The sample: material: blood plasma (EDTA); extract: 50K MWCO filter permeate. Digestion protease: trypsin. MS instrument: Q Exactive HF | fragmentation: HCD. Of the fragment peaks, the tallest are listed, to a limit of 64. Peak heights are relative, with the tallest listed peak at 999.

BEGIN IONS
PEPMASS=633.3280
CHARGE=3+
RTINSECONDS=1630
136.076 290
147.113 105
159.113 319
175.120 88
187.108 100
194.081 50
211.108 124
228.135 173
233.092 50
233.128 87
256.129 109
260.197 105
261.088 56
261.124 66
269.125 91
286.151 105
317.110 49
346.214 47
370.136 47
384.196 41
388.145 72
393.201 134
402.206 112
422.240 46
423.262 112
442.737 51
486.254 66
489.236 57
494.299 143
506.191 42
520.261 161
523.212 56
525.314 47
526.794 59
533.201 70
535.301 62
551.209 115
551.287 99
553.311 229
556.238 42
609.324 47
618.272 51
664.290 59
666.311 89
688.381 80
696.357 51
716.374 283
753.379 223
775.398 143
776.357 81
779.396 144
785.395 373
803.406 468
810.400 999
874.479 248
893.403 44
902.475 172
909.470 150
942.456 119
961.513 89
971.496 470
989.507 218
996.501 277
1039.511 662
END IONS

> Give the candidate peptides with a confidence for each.
ERPGLYSVSVGGSDAYIK
Reliability: 99%

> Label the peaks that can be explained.
immonium Y (136.076); y1 (147.113); internal SV-CO (159.113); internal SV (187.108); y2 (260.197); b2-NH3 (269.125); b2 (286.151); internal GGSD (317.110); b7-H2O 2+ (393.201); b7 2+ (402.206); y3 (423.262); b8-H2O 2+ (442.737); b9-H2O 2+ (486.254); y4 (494.299); a5 (525.314); b5-H2O (535.301); b5 (553.311); y5 (609.324); a6 (688.381); y6 (696.357); b6 (716.374); y7 (753.379); b7-H2O (785.395); b7 (803.406); y8 (810.400); a8 (874.479); b8 (902.475); y9 (909.470); a9 (961.513); b9-H2O (971.496); b9 (989.507); y10 (996.501)
Further peaks fit a co-eluting peptide: VQPYLDEFQK [z=2] - b2 (228.135); y3 (422.240); y4 (551.287); y5 (666.311); y6 (779.396); y7 (942.456); y8 (1039.511)